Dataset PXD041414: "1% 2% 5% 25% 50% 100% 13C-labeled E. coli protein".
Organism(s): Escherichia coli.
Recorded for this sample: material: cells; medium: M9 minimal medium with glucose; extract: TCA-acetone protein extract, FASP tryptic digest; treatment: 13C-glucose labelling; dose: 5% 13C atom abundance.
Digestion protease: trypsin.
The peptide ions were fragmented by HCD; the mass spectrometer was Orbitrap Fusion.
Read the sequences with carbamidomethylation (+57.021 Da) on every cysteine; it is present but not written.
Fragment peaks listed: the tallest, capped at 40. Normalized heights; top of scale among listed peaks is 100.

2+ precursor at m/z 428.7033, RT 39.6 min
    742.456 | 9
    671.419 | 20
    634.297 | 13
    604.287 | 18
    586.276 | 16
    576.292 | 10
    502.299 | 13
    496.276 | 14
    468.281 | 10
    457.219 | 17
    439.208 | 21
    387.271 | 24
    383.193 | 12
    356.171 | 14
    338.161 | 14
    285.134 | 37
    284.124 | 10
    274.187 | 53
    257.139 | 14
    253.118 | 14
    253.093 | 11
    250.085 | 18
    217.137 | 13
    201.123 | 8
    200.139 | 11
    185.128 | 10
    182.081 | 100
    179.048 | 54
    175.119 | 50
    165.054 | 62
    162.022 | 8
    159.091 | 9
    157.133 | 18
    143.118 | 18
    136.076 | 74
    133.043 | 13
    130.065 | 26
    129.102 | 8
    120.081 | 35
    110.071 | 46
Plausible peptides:
1) HFATFAY - 99%
Modified residues: none | Chemical formula: C43H53N9O10 | Monoisotopic mass: 855.3915 Da | Explained intensity: 44% | Species: Escherichia coli | Residues the ladder does not order: H1-F2
Fragment annotation: y1 182.081, y2 253.118, b2 285.134, b3 356.171, b4 457.219, b5 604.287, b4-H2O 439.208, b5-H2O 586.276, a2 257.139, a5 576.292, imm. H 110.071, imm. F 120.081, imm. Y 136.076